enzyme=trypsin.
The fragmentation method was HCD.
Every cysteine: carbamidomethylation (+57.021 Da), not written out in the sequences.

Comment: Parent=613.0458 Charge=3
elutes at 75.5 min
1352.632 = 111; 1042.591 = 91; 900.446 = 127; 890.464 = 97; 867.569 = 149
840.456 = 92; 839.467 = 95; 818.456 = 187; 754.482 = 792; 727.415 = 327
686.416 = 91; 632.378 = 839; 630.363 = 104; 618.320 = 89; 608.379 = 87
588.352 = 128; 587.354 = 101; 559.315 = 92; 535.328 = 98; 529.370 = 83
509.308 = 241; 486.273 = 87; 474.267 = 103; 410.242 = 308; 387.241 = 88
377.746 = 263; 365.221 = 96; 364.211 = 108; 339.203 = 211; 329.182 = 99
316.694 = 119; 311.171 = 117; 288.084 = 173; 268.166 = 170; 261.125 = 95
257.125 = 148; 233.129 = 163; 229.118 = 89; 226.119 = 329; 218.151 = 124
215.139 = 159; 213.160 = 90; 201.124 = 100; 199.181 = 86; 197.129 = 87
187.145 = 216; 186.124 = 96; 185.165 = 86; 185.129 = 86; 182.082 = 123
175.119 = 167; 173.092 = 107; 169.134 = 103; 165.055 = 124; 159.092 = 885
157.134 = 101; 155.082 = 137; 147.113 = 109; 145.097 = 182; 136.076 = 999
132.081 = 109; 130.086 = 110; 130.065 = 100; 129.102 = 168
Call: TAGVVTIASGILPQLAVVK
Match confidence: 90%
Elemental formula: C84H149N21O24
Error: +3.9 ppm
Bonds covered: 6 of 18
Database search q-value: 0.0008
Precursor neutral mass: 1836.116 Da
Order taken from the database: T1-A2, G3-V4, V5-I11, P13-Q14, L15-V18
Assignments: 129.102: y1-H2O | 130.086: y1-NH3 | 145.097: a2 | 147.113: y1 | 155.082: b2-H2O | 173.092: b2 | 311.171: b4-H2O | 329.182: b4 | 339.203: internal LPQ | 377.746: y7(2+) | 410.242: b5-H2O | 509.308: internal PQLAV | 529.370: y5 | 608.379: internal PQLAVV | 754.482: y7 | 839.467: b10-H2O | 867.569: y8
Likely interfering peptide: AANVEFEPYWPGLFAK, charge 3, m/z 613.64; its peaks: 218.151: y2 | 257.125: b3 | 365.221: y3 | 535.328: y5 | 632.378: y6 | 818.456: y7